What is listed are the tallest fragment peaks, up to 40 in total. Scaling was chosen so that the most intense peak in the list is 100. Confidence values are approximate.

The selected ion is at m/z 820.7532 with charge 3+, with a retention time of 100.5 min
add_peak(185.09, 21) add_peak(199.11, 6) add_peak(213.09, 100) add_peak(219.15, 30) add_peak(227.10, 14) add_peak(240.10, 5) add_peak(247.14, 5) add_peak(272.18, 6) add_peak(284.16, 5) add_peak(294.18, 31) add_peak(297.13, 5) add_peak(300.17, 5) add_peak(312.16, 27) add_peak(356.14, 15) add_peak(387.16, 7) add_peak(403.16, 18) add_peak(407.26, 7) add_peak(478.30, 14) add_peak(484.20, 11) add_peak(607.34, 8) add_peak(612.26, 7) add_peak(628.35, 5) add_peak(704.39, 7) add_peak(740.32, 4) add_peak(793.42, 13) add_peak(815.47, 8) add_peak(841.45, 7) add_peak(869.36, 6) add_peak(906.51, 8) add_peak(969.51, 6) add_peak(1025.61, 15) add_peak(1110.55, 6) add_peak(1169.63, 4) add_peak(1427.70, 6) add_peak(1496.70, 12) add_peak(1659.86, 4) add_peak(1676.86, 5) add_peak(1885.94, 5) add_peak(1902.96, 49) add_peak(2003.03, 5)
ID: VFPDVPEEQQQEKLWEAIFK
Certainty: good, 90%
Molecular formula: C115H170N26O34; Monoisotopic mass: 2459.2373 Da; Share of listed intensity explained: 47%; Bond coverage: 9 of 19; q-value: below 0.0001; Precursor neutral mass: 2459.238 Da; Order not fixed by the main ion series: V1-F2, P3-V5, P6-E7, E8-K13, F19-K20
Peak assignments:
add_peak(185.09, 21) [?] add_peak(199.11, 6) [?] add_peak(213.09, 100) [?] add_peak(219.15, 30) [a2] add_peak(227.10, 14) [?] add_peak(240.10, 5) [?] add_peak(247.14, 5) [b2] add_peak(272.18, 6) [?] add_peak(284.16, 5) [?] add_peak(294.18, 31) [y2] add_peak(297.13, 5) [?] add_peak(300.17, 5) [?] add_peak(312.16, 27) [internal PDV] add_peak(356.14, 15) [internal PEE] add_peak(387.16, 7) [internal WEA] add_peak(403.16, 18) [?] add_peak(407.26, 7) [y3] add_peak(478.30, 14) [y4] add_peak(484.20, 11) [internal PEEQ] add_peak(607.34, 8) [y5] add_peak(612.26, 7) [internal PEEQQ] add_peak(628.35, 5) [?] add_peak(704.39, 7) [?] add_peak(740.32, 4) [internal PEEQQQ] add_peak(793.42, 13) [y6] add_peak(815.47, 8) [?] add_peak(841.45, 7) [?] add_peak(869.36, 6) [?] add_peak(906.51, 8) [y7] add_peak(969.51, 6) [?] add_peak(1025.61, 15) [?] add_peak(1110.55, 6) [?] add_peak(1169.63, 4) [?] add_peak(1427.70, 6) [?] add_peak(1496.70, 12) [?] add_peak(1659.86, 4) [?] add_peak(1676.86, 5) [y13] add_peak(1885.94, 5) [y15-NH3] add_peak(1902.96, 49) [y15] add_peak(2003.03, 5) [?]
Probably mixed in: QWLTGFDSVEETVQHSVETIR, 3+, precursor 821.07. Ions: 704.39: y6; 841.45: y7; 969.51: y8; 1169.63: y10

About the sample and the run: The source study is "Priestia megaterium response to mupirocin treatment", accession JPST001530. Sample species: Priestia megaterium NBRC 15308 = ATCC 14581. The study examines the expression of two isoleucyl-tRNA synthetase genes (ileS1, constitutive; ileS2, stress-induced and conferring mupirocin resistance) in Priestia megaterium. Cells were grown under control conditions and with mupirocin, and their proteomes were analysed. Conditions of this sample: strain: NBRC 15308 (ATCC 14581). Protease: trypsin. Mass spectrometer: Q Exactive.